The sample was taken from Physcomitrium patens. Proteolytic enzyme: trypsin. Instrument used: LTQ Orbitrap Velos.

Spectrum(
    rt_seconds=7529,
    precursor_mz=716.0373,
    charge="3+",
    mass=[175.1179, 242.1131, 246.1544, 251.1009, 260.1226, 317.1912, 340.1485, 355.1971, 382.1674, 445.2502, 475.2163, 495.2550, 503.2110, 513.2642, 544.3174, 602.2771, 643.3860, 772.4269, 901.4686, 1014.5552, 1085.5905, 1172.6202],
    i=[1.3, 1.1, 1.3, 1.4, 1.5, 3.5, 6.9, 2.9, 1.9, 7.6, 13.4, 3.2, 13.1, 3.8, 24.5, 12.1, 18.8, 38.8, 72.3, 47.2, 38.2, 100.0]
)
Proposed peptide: (pyro)-QLDYVSATISALEEVVQAAR 0.99
PTMs: cyclisation to pyroglutamate on the N-terminus; Molecular formula: C94H152N24O33; Error: -2.5 ppm; Bonds covered: 14 of 19; Protein: (S)-2-hydroxy-acid oxidase (LOC112296042, A9SRU3); Protein positions: 261-280; Protein's organism: Physcomitrium patens; Order not fixed by the main ion series: Q1-D3, S6-I9
Peak assignments: 1172.6202 y11; 901.4686 y8; 1014.5552 y9; 772.4269 y7; 1085.5905 y10; 544.3174 y5; 643.3860 y6; 475.2163 a4; 503.2110 b4; 602.2771 b5; 445.2502 y4; 340.1485 b3; 317.1912 y3; 260.1226 internal SAT; 175.1179 y1; 246.1544 y2; 242.1131 internal SAT-H2O